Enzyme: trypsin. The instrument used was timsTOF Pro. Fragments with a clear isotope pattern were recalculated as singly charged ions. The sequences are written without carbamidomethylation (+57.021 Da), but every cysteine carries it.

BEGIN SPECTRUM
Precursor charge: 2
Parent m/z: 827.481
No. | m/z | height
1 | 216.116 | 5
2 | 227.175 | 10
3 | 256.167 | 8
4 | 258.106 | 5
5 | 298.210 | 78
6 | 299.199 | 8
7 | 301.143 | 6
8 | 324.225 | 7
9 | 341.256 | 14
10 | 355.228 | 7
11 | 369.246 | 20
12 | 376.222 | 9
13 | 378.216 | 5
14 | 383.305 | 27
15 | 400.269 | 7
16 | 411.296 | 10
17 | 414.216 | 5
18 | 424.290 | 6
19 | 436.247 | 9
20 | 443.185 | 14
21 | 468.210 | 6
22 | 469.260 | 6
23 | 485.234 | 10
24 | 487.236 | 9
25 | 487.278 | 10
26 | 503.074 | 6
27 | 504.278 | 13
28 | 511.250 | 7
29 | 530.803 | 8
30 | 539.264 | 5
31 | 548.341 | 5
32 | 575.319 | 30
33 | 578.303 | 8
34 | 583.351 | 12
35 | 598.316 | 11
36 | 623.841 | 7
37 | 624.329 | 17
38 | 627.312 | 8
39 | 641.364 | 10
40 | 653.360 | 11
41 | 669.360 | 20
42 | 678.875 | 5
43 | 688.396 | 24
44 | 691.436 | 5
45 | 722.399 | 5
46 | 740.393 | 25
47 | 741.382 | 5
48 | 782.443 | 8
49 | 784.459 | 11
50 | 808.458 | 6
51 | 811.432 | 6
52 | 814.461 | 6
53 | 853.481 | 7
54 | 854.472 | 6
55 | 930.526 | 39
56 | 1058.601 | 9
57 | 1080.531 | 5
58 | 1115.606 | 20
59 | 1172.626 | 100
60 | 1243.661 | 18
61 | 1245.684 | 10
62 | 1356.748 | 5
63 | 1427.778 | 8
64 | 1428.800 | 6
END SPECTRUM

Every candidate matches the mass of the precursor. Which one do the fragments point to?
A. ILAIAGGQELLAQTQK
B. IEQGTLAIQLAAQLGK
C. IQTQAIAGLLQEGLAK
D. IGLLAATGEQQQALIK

ILAIAGGQELLAQTQK, option A. Series b and y, matched ions: 16 for A, 0 for B, 0 for C and 1 for D.

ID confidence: 99%
Assignments:
y3 376.22
y4 504.28
y5 575.32
y6 688.40
y8 930.53
y9 1058.60
y10 1115.61
y11 1172.63
y12 1243.66
y13 1356.75
y13 2+ 678.88
y14 1427.78
b2 227.18
b3 298.21
b4 411.30
b9 853.48
y7-NH3 784.46
y11-NH3 2+ 578.30
a4 383.31
internal AIA 256.17
internal QE 258.11